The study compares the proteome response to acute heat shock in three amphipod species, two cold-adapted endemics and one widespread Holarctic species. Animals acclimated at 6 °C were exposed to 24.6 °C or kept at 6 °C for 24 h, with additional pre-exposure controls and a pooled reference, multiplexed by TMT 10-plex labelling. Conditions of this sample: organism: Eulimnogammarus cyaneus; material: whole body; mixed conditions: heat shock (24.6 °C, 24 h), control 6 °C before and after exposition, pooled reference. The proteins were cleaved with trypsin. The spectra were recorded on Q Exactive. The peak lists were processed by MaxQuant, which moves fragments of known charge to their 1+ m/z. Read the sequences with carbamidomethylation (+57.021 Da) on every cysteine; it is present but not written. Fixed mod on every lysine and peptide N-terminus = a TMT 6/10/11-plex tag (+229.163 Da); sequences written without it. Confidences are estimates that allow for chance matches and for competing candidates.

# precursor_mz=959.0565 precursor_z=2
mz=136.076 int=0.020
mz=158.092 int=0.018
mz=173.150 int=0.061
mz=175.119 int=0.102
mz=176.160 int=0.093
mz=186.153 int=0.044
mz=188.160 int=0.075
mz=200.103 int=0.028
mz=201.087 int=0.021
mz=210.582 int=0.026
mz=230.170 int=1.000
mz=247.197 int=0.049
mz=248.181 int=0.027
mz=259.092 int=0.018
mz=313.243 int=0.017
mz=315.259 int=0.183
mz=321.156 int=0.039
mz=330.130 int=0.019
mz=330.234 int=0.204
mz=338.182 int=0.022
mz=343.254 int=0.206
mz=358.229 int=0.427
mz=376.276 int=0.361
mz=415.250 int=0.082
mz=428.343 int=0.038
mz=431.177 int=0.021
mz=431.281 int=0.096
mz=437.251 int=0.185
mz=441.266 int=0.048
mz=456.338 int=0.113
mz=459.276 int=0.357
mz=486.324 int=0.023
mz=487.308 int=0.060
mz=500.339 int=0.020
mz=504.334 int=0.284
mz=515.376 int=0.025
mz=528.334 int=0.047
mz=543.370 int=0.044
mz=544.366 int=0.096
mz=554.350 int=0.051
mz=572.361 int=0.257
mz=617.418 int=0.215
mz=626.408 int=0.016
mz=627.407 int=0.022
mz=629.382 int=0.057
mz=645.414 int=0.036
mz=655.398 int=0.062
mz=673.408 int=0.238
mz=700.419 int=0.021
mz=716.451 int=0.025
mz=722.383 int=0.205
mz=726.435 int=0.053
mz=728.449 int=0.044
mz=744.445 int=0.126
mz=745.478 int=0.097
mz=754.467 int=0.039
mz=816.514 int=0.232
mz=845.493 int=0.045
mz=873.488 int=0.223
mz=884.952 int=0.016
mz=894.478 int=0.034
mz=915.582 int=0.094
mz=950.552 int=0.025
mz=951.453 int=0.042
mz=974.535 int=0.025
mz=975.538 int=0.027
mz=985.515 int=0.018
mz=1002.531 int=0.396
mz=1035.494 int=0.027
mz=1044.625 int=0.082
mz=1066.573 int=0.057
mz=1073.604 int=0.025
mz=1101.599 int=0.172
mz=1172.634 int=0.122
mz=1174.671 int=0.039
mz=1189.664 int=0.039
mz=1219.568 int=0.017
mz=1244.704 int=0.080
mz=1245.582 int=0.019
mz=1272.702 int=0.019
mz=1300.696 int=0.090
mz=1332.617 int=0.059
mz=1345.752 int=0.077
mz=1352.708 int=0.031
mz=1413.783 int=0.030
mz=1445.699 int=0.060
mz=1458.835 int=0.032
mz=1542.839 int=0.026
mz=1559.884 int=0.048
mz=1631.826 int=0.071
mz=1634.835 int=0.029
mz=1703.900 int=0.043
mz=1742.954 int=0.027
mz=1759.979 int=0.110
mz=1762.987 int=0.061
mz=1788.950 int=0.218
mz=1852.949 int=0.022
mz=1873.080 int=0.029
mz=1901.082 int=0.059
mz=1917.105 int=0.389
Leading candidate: QTLTAEEVAQLQK
Certainty: almost certain, 99%
Molecular formula: C78[13C]8H147N19[15N]2O27; Intensity explained: 68%; Backbone bonds with an ion: 12 of 12; Precursor neutral mass: 1916.098 Da; Order taken from the database: none
Matched peaks: y1 +K 376.28; y2 +Q 504.33; y3 +L 617.42; y4 +Q 745.48; y5 +A 816.51; y6 +V 915.58; y7 +E 1044.63; y9 +AE 1244.70; y10 +T 1345.75; y11 +L 1458.84; y12 +T 1559.88; b1 +Q 358.23; b2 +T 459.28; b3 +L 572.36; b4 +T 673.41; b5 +A 744.45; b6 +E 873.49; b7 +E 1002.53; b8 +V 1101.60; b9 +A 1172.63; b10 +Q 1300.70; b11 +L 1413.78; y2-H2O 486.32; y2-NH3 487.31; y4-NH3 728.45; b2-H2O 441.27; b3-H2O 554.35; b4-H2O 655.40; b5-H2O 726.44; a1 330.23; a2 431.28; a3 544.37; a4 645.41; a5 716.45; a6 845.49; a7 974.54; a8 1073.60; a10 1272.70; precursor-NH3^2+ 950.55; precursor 1917.11; int AQ 200.10; int AE 201.09; int EE 259.09; int AEE 330.13; int TAEE 431.18; cleaved tag 230.17; a7 M+1 975.54